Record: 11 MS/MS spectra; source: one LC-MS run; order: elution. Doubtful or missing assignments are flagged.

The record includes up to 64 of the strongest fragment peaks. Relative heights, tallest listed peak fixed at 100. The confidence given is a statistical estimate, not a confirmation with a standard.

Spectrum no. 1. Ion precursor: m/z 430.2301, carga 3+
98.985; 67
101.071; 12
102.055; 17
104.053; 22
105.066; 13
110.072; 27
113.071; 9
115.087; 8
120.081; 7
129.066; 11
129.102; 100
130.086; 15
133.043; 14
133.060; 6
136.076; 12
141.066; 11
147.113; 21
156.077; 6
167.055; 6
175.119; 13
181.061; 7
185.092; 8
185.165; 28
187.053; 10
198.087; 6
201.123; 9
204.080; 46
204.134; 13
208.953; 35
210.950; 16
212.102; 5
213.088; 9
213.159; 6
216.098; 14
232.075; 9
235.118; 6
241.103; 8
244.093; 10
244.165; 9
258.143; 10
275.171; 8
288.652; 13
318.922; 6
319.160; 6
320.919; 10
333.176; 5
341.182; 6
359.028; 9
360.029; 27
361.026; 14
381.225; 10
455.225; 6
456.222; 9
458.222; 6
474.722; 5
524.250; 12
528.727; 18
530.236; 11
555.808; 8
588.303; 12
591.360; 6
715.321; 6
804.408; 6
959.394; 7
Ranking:
* LKDQLDDKE(cam)K (outside chance, 20%)
* LKDQLDD(cam)KEK (outside chance, 15%)
The peaks do not settle the modification site.
Measured neutral mass: 1287.668 Da
Ion assignments (first sequence):
101.071 → Q immonium
129.102 → y1-H2O
130.086 → y1-NH3
147.113 → y1
288.652 → y4(2+)
333.176 → y2
458.222 → y7-NH3(2+)
524.250 → y8(2+)
588.303 → y9(2+)
804.408 → y6

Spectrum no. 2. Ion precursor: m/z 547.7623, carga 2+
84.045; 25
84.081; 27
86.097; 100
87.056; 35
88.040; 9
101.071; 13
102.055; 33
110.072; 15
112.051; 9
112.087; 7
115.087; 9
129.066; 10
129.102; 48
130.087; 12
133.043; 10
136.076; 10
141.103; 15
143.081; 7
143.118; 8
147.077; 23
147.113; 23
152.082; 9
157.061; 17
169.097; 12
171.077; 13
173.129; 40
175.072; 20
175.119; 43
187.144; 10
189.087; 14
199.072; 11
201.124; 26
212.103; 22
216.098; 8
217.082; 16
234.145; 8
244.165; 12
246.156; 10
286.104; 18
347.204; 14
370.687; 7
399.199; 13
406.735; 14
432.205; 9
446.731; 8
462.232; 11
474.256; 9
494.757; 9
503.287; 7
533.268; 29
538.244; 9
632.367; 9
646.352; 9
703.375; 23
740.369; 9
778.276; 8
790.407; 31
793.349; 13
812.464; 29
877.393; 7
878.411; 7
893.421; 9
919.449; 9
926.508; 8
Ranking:
* SSESGLADTAR as its M+1 isotope (secure, 99%)
Mods: none
Matched intensity: 40%
Measured neutral mass: 1093.510 Da (M+1 peak)
Ion assignments:
84.045 → E-H2O immonium
86.097 → L/I immonium
88.040 → D immonium
102.055 → E immonium
112.087 → R-NH3 immonium
147.077 → a2
157.061 → b2-H2O
175.072 → b2
175.119 → y1
246.156 → y2
286.104 → b3-H2O
347.204 → y3
462.232 → y4
533.268 → y5
646.352 → y6
703.375 → y7
790.407 → y8
919.449 → y9

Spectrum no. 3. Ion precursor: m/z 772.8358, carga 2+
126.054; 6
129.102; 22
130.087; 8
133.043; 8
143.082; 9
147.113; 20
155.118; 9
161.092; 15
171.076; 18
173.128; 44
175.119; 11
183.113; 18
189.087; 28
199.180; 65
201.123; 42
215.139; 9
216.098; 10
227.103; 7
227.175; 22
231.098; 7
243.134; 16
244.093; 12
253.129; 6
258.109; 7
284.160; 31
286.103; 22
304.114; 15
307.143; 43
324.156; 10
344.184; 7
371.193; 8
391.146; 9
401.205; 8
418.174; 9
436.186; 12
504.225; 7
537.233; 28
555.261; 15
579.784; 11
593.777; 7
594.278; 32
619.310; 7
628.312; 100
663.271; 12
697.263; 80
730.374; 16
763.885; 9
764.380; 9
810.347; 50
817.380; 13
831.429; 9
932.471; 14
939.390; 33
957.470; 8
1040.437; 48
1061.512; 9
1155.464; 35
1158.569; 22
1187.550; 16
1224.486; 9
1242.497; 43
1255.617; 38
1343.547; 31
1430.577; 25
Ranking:
* ISTSDTEIC(cam)TEC(cam)K as its M+1 isotope (secure, 99%)
Mods: carbamidomethylation on C9 and carbamidomethylation on C12
Matched intensity: 61%
From protein: VSP (GL50803_00113304, A8BP21)
Measured neutral mass: 1543.657 Da (M+1 peak)
Ion assignments:
129.102 → y1-H2O
130.087 → y1-NH3
133.043 → C(cam) immonium
147.113 → y1
161.092 → internal-ST-CO
171.076 → internal-ST-H2O
173.128 → a2
183.113 → b2-H2O
189.087 → internal-ST
201.123 → b2
215.139 → internal-EI-CO
231.098 → internal-TE
243.134 → internal-EI
284.160 → b3-H2O
286.103 → internal-TSD-H2O
304.114 → internal-TSD
307.143 → y2
344.184 → internal-TEI
371.193 → b4-H2O
391.146 → internal-STSD
418.174 → y3-H2O
436.186 → y3
504.225 → b5
537.233 → y4
663.271 → y11-H2O(2+)
697.263 → y5
810.347 → y6
939.390 → y7
1040.437 → y8
1155.464 → y9
1224.486 → y10-H2O
1242.497 → y10
1343.547 → y11
1430.577 → y12

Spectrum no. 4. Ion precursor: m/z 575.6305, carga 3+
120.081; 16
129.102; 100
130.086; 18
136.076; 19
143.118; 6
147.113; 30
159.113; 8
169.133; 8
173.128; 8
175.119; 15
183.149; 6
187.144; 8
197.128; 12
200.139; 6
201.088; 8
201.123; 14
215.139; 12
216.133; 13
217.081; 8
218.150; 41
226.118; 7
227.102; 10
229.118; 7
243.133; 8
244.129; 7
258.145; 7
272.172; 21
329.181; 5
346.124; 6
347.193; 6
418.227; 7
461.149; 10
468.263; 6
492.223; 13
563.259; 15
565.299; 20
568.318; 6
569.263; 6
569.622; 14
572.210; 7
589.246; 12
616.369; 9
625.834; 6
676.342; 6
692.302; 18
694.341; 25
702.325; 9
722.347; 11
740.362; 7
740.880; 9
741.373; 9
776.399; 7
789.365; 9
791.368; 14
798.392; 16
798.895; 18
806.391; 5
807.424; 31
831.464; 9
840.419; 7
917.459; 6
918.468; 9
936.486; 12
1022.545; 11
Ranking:
* KDTEDISKLEFAEAK as its M+1 isotope (secure, 99%)
Mods: none
Matched intensity: 67%
From protein: Phosphatidylinositol transfer protein alpha isoform (GL50803_004197, A8BQI1)
Measured neutral mass: 1723.870 Da (M+1 peak)
Ion assignments:
120.081 → F immonium
129.102 → y1-H2O
130.086 → y1-NH3
147.113 → y1
200.139 → y2-H2O
201.088 → internal-AE
201.123 → y2-NH3
215.139 → internal-LE-CO
216.133 → a2
217.081 → internal-DT
218.150 → y2
226.118 → b2-H2O
227.102 → b2-NH3
229.118 → internal-DI
243.133 → internal-LE
244.129 → b2
329.181 → y3-H2O
346.124 → internal-DTE
347.193 → y3
418.227 → y4
461.149 → internal-DTED
468.263 → y8(2+)
565.299 → y5
568.318 → y10(2+)
569.622 → prec-NH3(3+)
589.246 → b5
625.834 → y11(2+)
694.341 → y6
702.325 → b6
740.880 → y13(2+)
789.365 → b7
798.392 → y14(2+)
798.895 → y14(2+) isotope
807.424 → y7
917.459 → b8
918.468 → b8 isotope
1022.545 → y9

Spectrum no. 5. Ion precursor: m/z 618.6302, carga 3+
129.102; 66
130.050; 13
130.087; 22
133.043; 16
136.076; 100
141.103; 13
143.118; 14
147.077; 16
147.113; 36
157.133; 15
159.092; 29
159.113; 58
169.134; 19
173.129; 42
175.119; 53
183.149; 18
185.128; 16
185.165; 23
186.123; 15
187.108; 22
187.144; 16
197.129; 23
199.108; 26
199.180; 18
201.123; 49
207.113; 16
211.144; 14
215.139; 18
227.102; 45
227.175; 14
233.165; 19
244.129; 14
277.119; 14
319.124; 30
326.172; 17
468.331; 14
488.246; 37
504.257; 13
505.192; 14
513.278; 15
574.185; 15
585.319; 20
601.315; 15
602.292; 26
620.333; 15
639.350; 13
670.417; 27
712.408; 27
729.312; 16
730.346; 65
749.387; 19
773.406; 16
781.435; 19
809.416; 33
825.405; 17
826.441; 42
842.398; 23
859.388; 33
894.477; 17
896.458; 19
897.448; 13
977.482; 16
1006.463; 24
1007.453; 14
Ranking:
* SVYTAPEVFEGANPSER as its M+1 isotope (probable, 90%)
Mods: none
Matched intensity: 28%
From protein: Kinase, NEK (GL50803_0017231, A8BLD9)
Measured neutral mass: 1852.869 Da (M+1 peak)
Ion assignments:
136.076 → Y immonium
159.113 → a2
175.119 → y1
187.108 → b2
326.172 → internal-PEV
488.246 → y4
602.292 → y5
730.346 → y7
859.388 → y8
1006.463 → y9

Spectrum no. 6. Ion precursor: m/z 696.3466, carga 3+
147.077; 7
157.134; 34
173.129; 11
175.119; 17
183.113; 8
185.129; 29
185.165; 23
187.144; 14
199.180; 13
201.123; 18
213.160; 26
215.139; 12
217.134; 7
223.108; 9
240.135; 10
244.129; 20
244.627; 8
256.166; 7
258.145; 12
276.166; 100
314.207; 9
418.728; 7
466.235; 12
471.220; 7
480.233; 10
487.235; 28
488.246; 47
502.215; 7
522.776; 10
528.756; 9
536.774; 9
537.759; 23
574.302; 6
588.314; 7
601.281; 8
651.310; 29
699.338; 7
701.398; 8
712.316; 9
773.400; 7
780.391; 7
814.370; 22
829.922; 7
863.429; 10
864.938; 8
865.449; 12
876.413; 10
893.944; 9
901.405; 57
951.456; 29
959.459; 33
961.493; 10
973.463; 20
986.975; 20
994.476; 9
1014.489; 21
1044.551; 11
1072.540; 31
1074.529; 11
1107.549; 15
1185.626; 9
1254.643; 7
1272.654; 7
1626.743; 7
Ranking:
* IADQDRPYILSYYPDTR as its M+1 isotope (secure, 99%)
Mods: none
Matched intensity: 59%
From protein: Nucleoside diphosphate kinase (GL50803_0014135, A8BLA6)
Measured neutral mass: 2086.018 Da (M+1 peak)
Ion assignments:
157.134 → a2
173.129 → internal-LS-CO
175.119 → y1
183.113 → internal-LS-H2O
185.129 → b2
201.123 → internal-LS
244.627 → y4(2+)
276.166 → y2
314.207 → internal-ILS
471.220 → y4-NH3
480.233 → b8(2+)
488.246 → y4
536.774 → b9(2+)
651.310 → y5
699.338 → b6
814.370 → y6
893.944 → y14(2+)
901.405 → y7
951.456 → y15(2+)
959.459 → b8
986.975 → y16(2+)
1014.489 → y8
1044.551 → a9
1072.540 → b9
1185.626 → b10
1254.643 → b11-H2O
1272.654 → b11

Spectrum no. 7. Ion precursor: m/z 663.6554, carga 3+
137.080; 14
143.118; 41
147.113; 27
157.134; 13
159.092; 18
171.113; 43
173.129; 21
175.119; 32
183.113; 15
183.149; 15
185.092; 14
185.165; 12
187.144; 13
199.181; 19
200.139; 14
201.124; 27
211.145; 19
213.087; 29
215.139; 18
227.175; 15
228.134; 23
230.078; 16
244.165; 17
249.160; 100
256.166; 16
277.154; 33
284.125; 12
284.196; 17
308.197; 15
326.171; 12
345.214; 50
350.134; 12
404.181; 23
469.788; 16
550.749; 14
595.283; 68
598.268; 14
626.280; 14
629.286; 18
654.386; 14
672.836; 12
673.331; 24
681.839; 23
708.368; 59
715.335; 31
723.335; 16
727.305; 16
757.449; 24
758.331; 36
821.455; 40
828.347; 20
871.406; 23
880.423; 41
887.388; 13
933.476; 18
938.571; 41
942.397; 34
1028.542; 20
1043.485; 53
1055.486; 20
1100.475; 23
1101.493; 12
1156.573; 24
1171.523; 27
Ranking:
* YIYADPPILNTEQC(cam)YK as its M+1 isotope (secure, 99%)
Mods: carbamidomethylation on C14
Matched intensity: 27%
From protein: AP complex subunit beta (GL50803_0021423, A8B9U8)
Measured neutral mass: 1987.944 Da (M+1 peak)
Ion assignments:
147.113 → y1
249.160 → a2
277.154 → b2
284.125 → internal-ADP
308.197 → internal-PPI
350.134 → internal-YAD
598.268 → y4
626.280 → b5
672.836 → y11-H2O(2+)
673.331 → y11-NH3(2+)
681.839 → y11(2+)
723.335 → b6
727.305 → y5
828.347 → y6
933.476 → b8
942.397 → y7
1028.542 → b9-H2O
1055.486 → y8

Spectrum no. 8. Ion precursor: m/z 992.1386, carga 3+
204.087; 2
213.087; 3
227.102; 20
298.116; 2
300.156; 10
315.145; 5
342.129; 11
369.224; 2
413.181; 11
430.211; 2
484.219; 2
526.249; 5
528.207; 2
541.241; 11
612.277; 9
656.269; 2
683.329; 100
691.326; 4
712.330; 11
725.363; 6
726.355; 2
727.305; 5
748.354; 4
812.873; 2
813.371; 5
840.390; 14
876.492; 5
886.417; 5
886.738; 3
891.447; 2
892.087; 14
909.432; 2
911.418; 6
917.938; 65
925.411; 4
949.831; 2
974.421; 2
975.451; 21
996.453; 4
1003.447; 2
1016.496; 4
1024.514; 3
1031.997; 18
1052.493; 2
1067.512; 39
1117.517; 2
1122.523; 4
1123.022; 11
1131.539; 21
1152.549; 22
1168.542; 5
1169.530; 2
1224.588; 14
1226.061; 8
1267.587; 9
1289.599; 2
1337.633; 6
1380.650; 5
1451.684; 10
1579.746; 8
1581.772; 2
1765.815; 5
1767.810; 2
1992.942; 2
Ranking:
* ALDPEWQAIDPIENGRPC(cam)IDPGC(cam)PPR as its M+1 isotope (secure, 99%)
Mods: carbamidomethylation on C18 and carbamidomethylation on C23
Matched intensity: 79%
Measured neutral mass: 2973.394 Da (M+1 peak)
Ion assignments:
213.087 → internal-DP
227.102 → internal-PE
300.156 → b3
315.145 → internal-WQ
342.129 → internal-DPE
369.224 → y3
413.181 → internal-PEW
526.249 → b5
528.207 → internal-DPEW
541.241 → internal-PEWQ
612.277 → internal-PEWQA
683.329 → y6
691.326 → y12(2+)
712.330 → b6
725.363 → internal-PEWQAI
748.354 → y13(2+)
812.873 → y14(2+)
813.371 → y14(2+) isotope
840.390 → b7
892.087 → y23(3+)
909.432 → y16-NH3(2+)
911.418 → b8
917.938 → y16(2+)
975.451 → y17(2+)
1024.514 → b9
1031.997 → b18(2+)
1067.512 → y19(2+)
1122.523 → b10-NH3
1123.022 → y20-NH3(2+)
1131.539 → y20(2+)
1224.588 → y21(2+)
1337.633 → y23(2+)
1451.684 → y25(2+)

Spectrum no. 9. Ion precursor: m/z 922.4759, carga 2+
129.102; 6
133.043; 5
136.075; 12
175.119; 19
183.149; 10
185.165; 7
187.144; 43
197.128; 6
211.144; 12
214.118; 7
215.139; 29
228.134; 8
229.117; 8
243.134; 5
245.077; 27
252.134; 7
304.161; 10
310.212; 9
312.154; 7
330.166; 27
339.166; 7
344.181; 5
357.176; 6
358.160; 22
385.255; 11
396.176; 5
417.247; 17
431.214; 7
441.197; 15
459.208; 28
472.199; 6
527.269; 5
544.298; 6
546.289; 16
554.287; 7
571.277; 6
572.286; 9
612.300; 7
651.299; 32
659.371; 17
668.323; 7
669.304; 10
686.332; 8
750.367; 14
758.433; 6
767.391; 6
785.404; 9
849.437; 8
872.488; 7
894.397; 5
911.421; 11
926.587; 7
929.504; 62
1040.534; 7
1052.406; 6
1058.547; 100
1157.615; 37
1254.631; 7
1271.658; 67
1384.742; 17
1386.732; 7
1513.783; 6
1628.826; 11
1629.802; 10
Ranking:
* TLDELNVEGNVLELER as its M+1 isotope (secure, 99%)
Mods: none
Matched intensity: 77%
From protein: SMC family protein (GL50803_0014971, A0A644F1T3)
Measured neutral mass: 1842.937 Da (M+1 peak)
Ion assignments:
175.119 → y1
187.144 → a2
197.128 → b2-H2O
214.118 → internal-NV
215.139 → b2
228.134 → internal-LN
229.117 → internal-LD
243.134 → internal-EL
245.077 → internal-DE
304.161 → y2
312.154 → b3-H2O
330.166 → b3
339.166 → internal-ELN-H2O
357.176 → internal-ELN
358.160 → internal-LDE
417.247 → y3
431.214 → a4
441.197 → b4-H2O
459.208 → b4
544.298 → a5
546.289 → y4
554.287 → b5-H2O
572.286 → b5
659.371 → y5
668.323 → b6-H2O
669.304 → b6-NH3
686.332 → b6
758.433 → y6
767.391 → b7-H2O
785.404 → b7
872.488 → y7
929.504 → y8
1040.534 → y9-H2O
1058.547 → y9
1157.615 → y10
1254.631 → y11-NH3
1271.658 → y11
1384.742 → y12
1513.783 → y13
1628.826 → y14

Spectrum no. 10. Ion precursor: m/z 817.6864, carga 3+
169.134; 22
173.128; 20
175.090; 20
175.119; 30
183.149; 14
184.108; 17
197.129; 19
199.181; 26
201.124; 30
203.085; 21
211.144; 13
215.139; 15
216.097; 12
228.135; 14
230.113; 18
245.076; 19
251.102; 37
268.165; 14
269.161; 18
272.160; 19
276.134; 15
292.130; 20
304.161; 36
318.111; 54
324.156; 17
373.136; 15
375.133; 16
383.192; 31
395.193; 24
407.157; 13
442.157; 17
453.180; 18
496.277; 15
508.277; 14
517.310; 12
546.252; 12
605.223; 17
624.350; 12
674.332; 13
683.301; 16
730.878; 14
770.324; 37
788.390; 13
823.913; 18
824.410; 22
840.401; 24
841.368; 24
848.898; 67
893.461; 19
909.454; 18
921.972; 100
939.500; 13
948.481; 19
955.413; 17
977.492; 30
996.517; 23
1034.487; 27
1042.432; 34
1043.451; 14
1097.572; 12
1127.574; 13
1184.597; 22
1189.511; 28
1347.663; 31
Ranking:
* DEQSYMPPEAIFSNASTYDER as its M+1 isotope (secure, 99%)
Mods: none
Matched intensity: 29%
From protein: Kinase, NEK (GL50803_005489, A8B355)
Measured neutral mass: 2450.037 Da (M+1 peak)
Ion assignments:
175.119 → y1
245.076 → b2
304.161 → y2
324.156 → internal-PPE
373.136 → b3
395.193 → internal-PPEA
442.157 → b4-H2O
508.277 → internal-PPEAI
605.223 → b5-H2O
683.301 → y5
770.324 → y6
841.368 → y7
848.898 → y15(2+)
955.413 → y8
1042.432 → y9
1189.511 → y10

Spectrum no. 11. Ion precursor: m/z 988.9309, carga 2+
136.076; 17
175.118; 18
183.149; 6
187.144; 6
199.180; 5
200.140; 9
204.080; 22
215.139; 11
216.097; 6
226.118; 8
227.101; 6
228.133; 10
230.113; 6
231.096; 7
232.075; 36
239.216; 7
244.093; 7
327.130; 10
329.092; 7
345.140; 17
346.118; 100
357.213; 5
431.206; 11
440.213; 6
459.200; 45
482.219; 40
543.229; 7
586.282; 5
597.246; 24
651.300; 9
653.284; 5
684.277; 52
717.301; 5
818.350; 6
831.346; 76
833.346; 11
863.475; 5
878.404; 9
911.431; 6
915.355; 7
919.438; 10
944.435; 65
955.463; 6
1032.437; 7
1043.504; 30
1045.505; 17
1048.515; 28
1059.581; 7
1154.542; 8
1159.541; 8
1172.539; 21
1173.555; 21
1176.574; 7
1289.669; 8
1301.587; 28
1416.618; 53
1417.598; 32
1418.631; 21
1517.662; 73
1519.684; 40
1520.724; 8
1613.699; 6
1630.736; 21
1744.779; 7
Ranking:
* C(cam)ANLTDEEVLFSDFC(cam)R as its M+1 isotope (secure, 99%)
Mods: carbamidomethylation on C1 and carbamidomethylation on C15
Matched intensity: 68%
From protein: Kinase, CMGC DYRK (GL50803_0017558, A8BU04)
Measured neutral mass: 1975.847 Da (M+1 peak)
Ion assignments:
175.118 → y1
187.144 → internal-LT-CO
200.140 → internal-NL-CO
204.080 → a2
215.139 → internal-LT
228.133 → internal-NL
232.075 → b2
329.092 → b3-NH3
346.118 → b3
431.206 → a4
459.200 → b4
482.219 → y3
543.229 → b5-NH3
597.246 → y4
651.300 → y10(2+)
684.277 → y5
831.346 → y6
915.355 → b8-H2O
944.435 → y7
1032.437 → b9
1043.504 → y8
1154.542 → y9-H2O
1172.539 → y9
1301.587 → y10
1416.618 → y11
1517.662 → y12
1613.699 → y13-NH3
1630.736 → y13
1744.779 → y14

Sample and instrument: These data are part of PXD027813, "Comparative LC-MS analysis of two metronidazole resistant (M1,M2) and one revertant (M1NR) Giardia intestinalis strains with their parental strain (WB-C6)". organism=Giardia lamblia ATCC 50803. Trophozoites grown to 80% confluence in TYI-S-33, PBS-washed pellets lysed in octyl glucopyranoside/6 M urea, reduced, alkylated, on-filter trypsin digest; label-free 150 min C18 reversed-phase gradient on Q Exactive Plus Orbitrap. Recorded for this sample: material: trophozoite cells; medium: TYI-S-33; strain: WB-C6; genotype: parental, metronidazole sensitive. Digestion protease: trypsin. Fragmentation: HCD; instrument: Q Exactive Plus.